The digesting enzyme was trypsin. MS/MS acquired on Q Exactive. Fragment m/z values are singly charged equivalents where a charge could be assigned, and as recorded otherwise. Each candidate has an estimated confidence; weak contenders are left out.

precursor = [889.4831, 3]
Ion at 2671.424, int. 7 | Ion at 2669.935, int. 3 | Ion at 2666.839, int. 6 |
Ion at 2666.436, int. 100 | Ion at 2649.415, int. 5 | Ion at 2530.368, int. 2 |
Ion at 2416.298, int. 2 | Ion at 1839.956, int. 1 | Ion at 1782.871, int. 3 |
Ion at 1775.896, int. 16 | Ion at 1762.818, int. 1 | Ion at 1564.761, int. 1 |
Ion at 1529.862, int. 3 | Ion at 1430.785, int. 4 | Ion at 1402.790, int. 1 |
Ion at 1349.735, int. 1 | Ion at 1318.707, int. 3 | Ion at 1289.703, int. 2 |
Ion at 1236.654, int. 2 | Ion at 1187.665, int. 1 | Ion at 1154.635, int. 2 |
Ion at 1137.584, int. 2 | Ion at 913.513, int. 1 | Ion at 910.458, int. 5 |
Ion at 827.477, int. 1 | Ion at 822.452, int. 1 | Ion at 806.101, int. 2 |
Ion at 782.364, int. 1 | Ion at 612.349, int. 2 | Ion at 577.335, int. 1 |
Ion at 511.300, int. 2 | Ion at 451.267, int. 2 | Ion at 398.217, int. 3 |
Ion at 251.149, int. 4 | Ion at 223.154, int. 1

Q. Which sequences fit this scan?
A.
1) HLFLTSKPMVYLVNLSEKDYIR, probability 99%

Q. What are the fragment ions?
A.
2666.44: p
910.46: y7
1430.79: b12
251.15: b2
1529.86: b13
398.22: b3
451.27: y3
806.10: y20^3
511.30: b4
2416.30: y20
1236.65: y10
612.35: b5
1154.64: b10
1137.58: y9
1839.96: y15
827.48: b7
1349.74: y11
223.15: a2
913.51: b16-H2O^2
1402.79: a12
822.45: b14^2